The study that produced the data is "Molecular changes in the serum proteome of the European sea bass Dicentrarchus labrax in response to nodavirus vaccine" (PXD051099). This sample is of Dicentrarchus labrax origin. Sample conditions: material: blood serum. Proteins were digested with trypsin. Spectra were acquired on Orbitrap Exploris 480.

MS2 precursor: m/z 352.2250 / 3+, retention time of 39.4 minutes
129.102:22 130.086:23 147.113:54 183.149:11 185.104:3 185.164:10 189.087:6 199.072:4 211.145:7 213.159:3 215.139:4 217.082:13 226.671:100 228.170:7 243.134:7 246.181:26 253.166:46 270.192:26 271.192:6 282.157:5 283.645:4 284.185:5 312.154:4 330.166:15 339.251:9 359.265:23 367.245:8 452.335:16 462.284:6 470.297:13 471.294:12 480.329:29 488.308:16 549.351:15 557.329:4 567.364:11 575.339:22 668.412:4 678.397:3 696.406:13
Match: LRPLSELVK (99%)
Calculated mass: 1053.6546 Da
Precursor error: -1.4 ppm
Intensity explained: 81%
Backbone bonds with an ion: 8 of 8
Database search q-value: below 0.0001
Protein match: Complement component C7 (c7a, A0A8C4FDD5)
Observed mass: 1053.653 Da
Residues whose order the peaks leave open: none
Assignments: 129.102 y1-H2O | 130.086 y1-NH3 | 147.113 y1 | 183.149 PL-CO internal | 185.164 LV-CO internal | 189.087 SE-CO internal | 199.072 SE-H2O internal | 211.145 PL internal | 213.159 LV internal | 215.139 EL-CO internal | 217.082 SE internal | 228.170 y2-H2O | 243.134 EL internal | 246.181 y2 | 253.166 b2-NH3 | 270.192 b2 | 284.185 b5²⁺ | 312.154 LSE-H2O internal | 330.166 LSE internal | 339.251 a3 | 359.265 y3 | 367.245 b3 | 452.335 a4 | 462.284 y8-H2O²⁺ | 470.297 y4-H2O | 471.294 y8²⁺ | 480.329 b4 | 488.308 y4 | 549.351 b5-H2O | 557.329 y5-H2O | 567.364 b5 | 575.339 y5 | 668.412 a6 | 678.397 b6-H2O | 696.406 b6